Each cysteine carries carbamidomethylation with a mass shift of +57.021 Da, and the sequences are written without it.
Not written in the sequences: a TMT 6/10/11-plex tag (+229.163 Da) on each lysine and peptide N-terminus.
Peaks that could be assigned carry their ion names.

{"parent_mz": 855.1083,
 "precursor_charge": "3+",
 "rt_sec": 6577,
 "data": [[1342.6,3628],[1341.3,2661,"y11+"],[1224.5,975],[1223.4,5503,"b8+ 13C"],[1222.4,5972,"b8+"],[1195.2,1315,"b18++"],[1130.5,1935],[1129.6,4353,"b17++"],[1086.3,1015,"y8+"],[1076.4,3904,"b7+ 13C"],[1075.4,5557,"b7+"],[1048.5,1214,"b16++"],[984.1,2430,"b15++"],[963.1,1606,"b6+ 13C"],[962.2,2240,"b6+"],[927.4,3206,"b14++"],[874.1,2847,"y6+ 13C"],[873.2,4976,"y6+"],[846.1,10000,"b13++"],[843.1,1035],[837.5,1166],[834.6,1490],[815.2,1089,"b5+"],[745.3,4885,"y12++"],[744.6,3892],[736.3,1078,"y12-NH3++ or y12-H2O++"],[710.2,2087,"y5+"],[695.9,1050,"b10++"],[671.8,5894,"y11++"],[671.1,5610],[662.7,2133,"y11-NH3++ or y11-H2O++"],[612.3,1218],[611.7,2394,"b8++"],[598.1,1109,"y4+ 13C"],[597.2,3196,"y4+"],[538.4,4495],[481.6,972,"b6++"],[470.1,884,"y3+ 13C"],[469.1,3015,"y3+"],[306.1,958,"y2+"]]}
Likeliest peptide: ELIDDFIFPASNVYLQYMR, 0.99
Mods: only the fixed ones; Calculated monoisotopic mass: 2562.3031 Da; Matched intensity: 78%; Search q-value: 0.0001; Neutral mass: 2562.303 Da

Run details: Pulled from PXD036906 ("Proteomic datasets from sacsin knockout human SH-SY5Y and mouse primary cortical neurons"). The sample was sourced from Mus musculus. Digestion protease: trypsin. For these spectra the fragmentation method was CID. The fragment scans are low resolution (about ±0.5 m/z).